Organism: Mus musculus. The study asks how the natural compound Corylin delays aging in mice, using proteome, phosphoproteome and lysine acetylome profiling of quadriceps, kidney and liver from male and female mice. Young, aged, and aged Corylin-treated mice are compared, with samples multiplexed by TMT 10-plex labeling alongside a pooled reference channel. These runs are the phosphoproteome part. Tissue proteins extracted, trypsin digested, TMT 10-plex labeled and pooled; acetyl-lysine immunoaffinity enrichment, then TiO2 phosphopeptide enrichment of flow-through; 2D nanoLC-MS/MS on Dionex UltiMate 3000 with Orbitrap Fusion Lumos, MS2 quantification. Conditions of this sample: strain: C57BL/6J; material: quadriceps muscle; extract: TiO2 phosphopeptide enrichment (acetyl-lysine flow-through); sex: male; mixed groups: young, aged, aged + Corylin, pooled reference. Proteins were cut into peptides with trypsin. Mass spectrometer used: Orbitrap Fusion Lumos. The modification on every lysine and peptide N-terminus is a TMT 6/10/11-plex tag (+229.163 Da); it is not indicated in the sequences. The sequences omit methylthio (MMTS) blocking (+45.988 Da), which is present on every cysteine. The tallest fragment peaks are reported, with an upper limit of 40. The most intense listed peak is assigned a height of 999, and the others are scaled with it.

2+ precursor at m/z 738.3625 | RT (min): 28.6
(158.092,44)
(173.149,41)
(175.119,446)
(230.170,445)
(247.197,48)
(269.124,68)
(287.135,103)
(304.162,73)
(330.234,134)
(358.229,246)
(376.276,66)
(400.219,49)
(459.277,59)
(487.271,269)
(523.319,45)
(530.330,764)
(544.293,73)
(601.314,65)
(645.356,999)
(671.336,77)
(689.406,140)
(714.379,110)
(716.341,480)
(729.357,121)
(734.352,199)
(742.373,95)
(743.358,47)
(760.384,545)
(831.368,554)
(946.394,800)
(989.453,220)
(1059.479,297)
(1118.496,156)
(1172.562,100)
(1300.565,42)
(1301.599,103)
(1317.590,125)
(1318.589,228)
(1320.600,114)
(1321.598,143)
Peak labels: 645.356: y5, 946.394: b7, 530.330: y4, 831.368: b6, 760.384: y6, 716.341: b5, 175.119: y1, 230.170: intact tag, 1059.479: b8, 487.271: b2, 358.229: b1, 989.453: y9, 1118.496: y10, 330.234: a1, 729.357: precursor-H2O^2, 287.135: y2-NH3, 1301.599: b10, 1172.562: b9, 742.373: y6-H2O, 544.293: b3, 304.162: y2, 601.314: b4, 459.277: a2, 400.219: y3-NH3, 743.358: y6-NH3, 158.092: y1-NH3
Plausible peptides:
1) QEGGDN(+0.98)DLIER: high
Modifications: deamidation on N6
Molecular formula: C57[13C]4H99N16[15N]O25
Precursor mass error: +0.1 ppm
Explained intensity: 83%
Cleavages seen: 10 of 10
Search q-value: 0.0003